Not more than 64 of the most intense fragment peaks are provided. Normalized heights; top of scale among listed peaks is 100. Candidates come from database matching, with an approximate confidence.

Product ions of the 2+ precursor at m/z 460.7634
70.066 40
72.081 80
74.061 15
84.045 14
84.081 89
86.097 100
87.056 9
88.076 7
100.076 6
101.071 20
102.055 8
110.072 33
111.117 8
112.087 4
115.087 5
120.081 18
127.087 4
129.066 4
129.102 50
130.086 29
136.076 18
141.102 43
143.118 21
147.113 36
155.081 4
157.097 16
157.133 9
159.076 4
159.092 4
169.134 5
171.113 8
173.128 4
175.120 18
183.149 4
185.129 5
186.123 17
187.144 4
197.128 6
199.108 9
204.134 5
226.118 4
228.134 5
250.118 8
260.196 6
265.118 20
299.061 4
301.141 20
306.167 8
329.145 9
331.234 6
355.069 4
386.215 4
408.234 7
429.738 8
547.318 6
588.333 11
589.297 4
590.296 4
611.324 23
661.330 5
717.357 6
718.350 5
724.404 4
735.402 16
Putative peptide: (+57.02)-KFAADAIK
Posterior probability: 80%
Close rivals: K(+57.02)FAADAIK [10%]
Observed mass: 919.512 Da
Fragment ions for the leading candidate:
ion	m/z
imm. L/I	86.097
imm. K-NH3	84.081
y1-H2O	129.102
y1	147.113
y1-NH3	130.086
imm. F	120.081
b1	186.123
y7	735.402
y6	588.333
int(AADA)	329.145
y2	260.196
y3	331.234
b6	661.330
b5	590.296
b3-H2O	386.215

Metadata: Conditions of this sample: material: lung. Proteins were digested with trypsin. Method used for fragmentation: HCD.